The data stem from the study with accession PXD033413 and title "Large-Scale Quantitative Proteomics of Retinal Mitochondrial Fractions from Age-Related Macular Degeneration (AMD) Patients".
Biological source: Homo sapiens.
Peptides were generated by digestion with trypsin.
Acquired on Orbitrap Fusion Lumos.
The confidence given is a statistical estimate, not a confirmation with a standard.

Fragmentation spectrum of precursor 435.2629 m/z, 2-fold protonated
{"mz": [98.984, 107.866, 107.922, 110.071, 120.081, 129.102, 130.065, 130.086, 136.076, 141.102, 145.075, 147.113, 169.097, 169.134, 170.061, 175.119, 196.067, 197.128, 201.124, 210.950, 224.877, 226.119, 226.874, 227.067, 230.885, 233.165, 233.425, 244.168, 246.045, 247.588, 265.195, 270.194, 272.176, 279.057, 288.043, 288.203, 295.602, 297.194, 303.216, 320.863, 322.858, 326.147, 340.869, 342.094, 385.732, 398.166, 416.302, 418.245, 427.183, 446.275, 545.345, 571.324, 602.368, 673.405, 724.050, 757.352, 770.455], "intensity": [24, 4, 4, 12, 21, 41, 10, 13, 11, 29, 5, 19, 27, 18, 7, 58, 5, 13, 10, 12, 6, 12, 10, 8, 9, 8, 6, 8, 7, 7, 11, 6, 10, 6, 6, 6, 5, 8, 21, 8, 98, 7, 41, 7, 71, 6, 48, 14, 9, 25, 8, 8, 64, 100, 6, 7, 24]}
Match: VPAGLEKR
Confidence: toss-up, 60%
Other possibilities: VPAGVSLAR (long shot, 30%)
Another sequence also explains some of the peaks.
Neutral mass: 868.511 Da
Labelled peaks, taking the likeliest candidate:
y1: 175.119
y2: 303.216
y4: 545.345
y5: 602.368
y6: 673.405
y7: 770.455
y7^2: 385.732
b2: 197.128
a2: 169.134
int(PAG): 226.119